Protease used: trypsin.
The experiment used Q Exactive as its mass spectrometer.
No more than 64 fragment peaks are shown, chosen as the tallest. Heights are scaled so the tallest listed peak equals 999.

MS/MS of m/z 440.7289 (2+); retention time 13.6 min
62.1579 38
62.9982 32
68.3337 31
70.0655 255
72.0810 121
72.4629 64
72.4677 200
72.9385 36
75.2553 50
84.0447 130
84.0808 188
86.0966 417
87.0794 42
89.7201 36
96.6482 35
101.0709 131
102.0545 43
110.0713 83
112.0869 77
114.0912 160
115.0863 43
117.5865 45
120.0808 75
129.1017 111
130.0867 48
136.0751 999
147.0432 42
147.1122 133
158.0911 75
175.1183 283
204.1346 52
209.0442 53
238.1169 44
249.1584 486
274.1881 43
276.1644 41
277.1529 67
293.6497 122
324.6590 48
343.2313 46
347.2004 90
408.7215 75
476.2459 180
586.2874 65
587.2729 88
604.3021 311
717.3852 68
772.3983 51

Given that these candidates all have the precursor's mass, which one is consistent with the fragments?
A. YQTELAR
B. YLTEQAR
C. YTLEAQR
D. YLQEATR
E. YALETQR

Choice D (YLQEATR).

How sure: 99%
Peak annotations: imm. E-H2O (84.0447), imm. L/I (86.0966), imm. Q (101.0709), imm. E (102.0545), imm. R-NH3 (112.0869), imm. Y (136.0751), y1-NH3 (158.0911), y1 (175.1183), a2 (249.1584), y2 (276.1644), b2 (277.1529), y5-H2O^2 (293.6497), y3 (347.2004), y4 (476.2459), y5-H2O (586.2874), b5-H2O (587.2729), y5 (604.3021), y6 (717.3852)